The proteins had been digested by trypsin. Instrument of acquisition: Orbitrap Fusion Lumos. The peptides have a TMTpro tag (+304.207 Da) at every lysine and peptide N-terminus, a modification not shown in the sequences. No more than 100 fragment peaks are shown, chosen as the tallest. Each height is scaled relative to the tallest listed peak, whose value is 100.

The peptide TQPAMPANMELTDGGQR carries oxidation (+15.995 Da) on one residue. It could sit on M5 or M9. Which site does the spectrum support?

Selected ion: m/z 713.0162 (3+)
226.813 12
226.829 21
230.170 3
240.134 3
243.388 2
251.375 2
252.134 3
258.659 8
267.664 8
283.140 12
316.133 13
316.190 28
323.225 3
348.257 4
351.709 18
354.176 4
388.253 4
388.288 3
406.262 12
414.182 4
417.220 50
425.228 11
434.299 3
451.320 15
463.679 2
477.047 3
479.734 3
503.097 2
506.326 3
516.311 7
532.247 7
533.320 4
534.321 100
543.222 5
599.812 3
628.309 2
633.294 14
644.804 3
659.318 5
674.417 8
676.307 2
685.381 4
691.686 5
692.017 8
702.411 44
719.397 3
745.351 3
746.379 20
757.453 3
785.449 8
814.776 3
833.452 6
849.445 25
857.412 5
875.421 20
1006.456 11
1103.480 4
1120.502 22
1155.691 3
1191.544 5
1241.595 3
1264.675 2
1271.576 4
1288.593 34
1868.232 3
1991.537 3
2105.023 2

Looking at b5 at 849.445, y10 at 1120.502 and y12 at 1288.593, the match is with M5, not with M9. The modification is on M5: TQPAM(ox)PANMELTDGGQR.

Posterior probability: 99%
Peak identities: 417.220 y4, 532.247 y5 +D, 633.294 y6 +T, 746.379 y7 +L, 875.421 y8 +E, 1006.456 y9 +M, 1120.502 y10 +N, 1191.544 y11 +A, 1288.593 y12 +P, 644.804 y12²⁺, 406.262 b1 +T, 534.321 b2 +Q, 702.411 b4 +PA, 849.445 b5 +M(ox), 857.412 y8-H2O, 1103.480 y10-NH3, 1271.576 y12-NH3, 516.311 b2-H2O, 685.381 b4-NH3, 785.449 b5-CH4SO, 506.326 a2, 674.417 a4, 691.686 p-CH4SO³⁺, 283.140 int(PAN), 316.133 int(PAM(ox)), 414.182 int(PANM), 543.222 int(PANME), 692.017 p-CH4SO³⁺+i